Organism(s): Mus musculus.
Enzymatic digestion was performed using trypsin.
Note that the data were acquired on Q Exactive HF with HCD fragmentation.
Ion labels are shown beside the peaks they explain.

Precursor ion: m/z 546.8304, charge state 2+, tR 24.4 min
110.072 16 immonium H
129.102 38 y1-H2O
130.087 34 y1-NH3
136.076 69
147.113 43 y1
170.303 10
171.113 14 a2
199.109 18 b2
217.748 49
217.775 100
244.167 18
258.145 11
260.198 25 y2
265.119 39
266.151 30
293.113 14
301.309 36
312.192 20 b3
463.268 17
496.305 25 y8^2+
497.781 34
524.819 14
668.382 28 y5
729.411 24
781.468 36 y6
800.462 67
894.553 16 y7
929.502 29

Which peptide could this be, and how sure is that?
TPIIHRDLK, very strong

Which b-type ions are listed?
b2 and b3.

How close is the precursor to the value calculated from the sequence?
The m/z calculates to 546.8298, so the error is +1.0 ppm.